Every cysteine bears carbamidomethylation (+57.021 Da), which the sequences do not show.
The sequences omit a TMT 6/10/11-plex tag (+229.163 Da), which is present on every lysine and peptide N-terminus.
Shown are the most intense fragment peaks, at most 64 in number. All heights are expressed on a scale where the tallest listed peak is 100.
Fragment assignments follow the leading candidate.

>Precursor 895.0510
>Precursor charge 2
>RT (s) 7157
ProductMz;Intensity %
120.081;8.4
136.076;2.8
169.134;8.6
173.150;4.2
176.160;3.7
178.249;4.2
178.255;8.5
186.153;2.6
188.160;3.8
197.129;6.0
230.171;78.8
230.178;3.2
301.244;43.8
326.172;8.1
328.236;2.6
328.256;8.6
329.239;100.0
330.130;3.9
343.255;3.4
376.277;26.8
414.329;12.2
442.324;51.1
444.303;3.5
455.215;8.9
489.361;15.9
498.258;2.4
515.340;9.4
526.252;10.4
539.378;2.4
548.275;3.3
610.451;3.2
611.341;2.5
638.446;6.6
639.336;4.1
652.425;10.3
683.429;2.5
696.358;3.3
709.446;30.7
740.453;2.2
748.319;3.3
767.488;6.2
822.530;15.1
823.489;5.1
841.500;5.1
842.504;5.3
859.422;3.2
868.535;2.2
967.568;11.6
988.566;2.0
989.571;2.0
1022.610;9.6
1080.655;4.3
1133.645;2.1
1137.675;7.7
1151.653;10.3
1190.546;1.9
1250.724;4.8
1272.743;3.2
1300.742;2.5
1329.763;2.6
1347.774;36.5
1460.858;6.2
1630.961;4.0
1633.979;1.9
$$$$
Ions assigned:
376.277  y1 +K
489.361  y2 +L
652.425  y3 +Y
709.446  y4 +G
822.530  y5 +L
1022.610  y7 +EA
1151.653  y8 +E
1250.724  y9 +V
1347.774  y10 +P
1460.858  y11 +I
329.239  b1 +V
442.324  b2 +I
539.378  b3 +P
638.446  b4 +V
767.488  b5 +E
967.568  b7 +EA
1080.655  b8 +L
1137.675  b9 +G
1300.742  b10 +Y
1133.645  y8-H2O
1329.763  y10-H2O
301.244  a1
414.329  a2
610.451  a4
1272.743  a10
169.134  internal PV-CO
197.129  internal PV
326.172  internal PVE
330.130  internal EEA
455.215  internal PVEE
526.252  internal PVEEA
639.336  internal PVEEAL
136.076  immonium Y
230.171  whole tag
ID: VIPVEEALGYLK, probability 0.99
Modified residues: only the fixed ones
Molecular formula: C79[13C]8H143N15[15N]2O22
Precursor error: +4.0 ppm
Protein's organism: Desulfitobacterium hafniense
Peptide ends: one end was not made by the enzyme
Order taken from the database: E6-A7

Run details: The sample under study is from Desulfitobacterium hafniense DCB-2. The digesting enzyme was trypsin. Acquisition details: instrument Orbitrap Fusion Lumos, fragmentation HCD.